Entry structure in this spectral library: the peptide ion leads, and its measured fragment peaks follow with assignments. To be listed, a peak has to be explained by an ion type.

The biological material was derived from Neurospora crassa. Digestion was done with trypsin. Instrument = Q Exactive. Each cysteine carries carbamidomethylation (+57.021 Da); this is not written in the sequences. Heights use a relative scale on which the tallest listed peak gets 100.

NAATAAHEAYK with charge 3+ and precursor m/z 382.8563
102.06	12	imm E
110.07	100	imm H
115.09	15	AA-CO internal
129.10	72	y1-H2O
130.09	51	y1-NH3
136.08	60	imm Y
143.08	13	AA internal
145.10	56	AT-CO internal
147.11	54	y1
155.08	23	AT-H2O internal
158.09	75	a2
169.06	7	b2-NH3
173.09	37	AT internal
183.08	6	EA-H2O internal
186.09	26	b2
201.09	6	EA internal
209.10	22	AH internal
226.12	25	AAT-H2O internal
244.13	6	AAT internal
267.11	16	HE internal
280.14	18	AAH internal
310.18	27	y2
320.14	18	AHE-H2O internal
324.16	63	y5++
338.15	28	AHE internal
359.68	41	y6++
381.21	16	y3
395.20	28	y7++
409.18	33	AAHE internal
445.72	14	y8++
492.24	16	y4-H2O
510.26	42	y4
647.31	25	y5
718.35	31	y6
789.39	18	y7
ID confidence: firm, 99%

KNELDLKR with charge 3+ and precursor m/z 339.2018
101.11	2	a1
102.06	19	imm E
112.09	5	imm R-NH3
143.60	3	y2-NH3++
158.09	7	y1-NH3
175.12	100	y1
208.65	48	y3++
216.10	12	NE-CO internal
226.08	5	NE-H2O internal
226.12	14	b2-NH3
243.15	3	b2
244.09	12	NE internal
286.19	12	y2-NH3
303.21	94	y2
354.18	4	b3-H2O
355.16	6	b3-NH3
416.30	27	y3
468.25	3	b4-NH3
531.33	23	y4
644.41	15	y5
ID confidence: firm, 99%